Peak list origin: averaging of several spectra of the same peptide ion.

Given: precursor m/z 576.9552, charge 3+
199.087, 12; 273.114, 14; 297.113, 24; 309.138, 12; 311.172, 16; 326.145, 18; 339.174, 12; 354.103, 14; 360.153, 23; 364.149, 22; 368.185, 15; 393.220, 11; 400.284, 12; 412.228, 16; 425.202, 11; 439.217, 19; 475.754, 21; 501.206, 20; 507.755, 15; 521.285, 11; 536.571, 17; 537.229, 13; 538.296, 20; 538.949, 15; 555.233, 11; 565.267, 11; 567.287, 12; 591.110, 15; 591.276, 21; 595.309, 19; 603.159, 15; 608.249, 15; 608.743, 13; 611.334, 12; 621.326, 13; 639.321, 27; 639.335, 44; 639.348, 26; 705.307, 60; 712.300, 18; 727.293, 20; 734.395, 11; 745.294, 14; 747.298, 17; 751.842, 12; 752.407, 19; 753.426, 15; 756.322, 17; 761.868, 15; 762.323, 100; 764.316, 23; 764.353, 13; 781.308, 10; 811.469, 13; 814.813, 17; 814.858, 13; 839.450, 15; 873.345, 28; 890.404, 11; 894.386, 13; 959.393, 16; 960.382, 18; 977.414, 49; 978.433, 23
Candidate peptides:
1) TSHIVTLSQGNDTNNK, probability 0.99
PTMs: none; Formula: C70H117N23O28; Calculated mass: 1727.8438 Da
Peak annotations:
762.323 → y7
705.307 → y6
977.414 → y9
873.345 → y8-17
639.348 → b6
978.433 → y9+i
475.754 → b9-17^2
591.276 → y5
538.296 → b5
439.217 → b4
752.407 → b7
326.145 → b3
960.382 → y9-17
311.172 → b6-18^2
959.393 → y9-18
761.868 → y14-18^2
839.450 → b8
745.294 → y7-17
273.114 → internal SQG
621.326 → b6-18
537.229 → y10-17^2
611.334 → a6
890.404 → y8
734.395 → b7-18

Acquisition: The sample was obtained from Zea mays. Fragmentation = CID.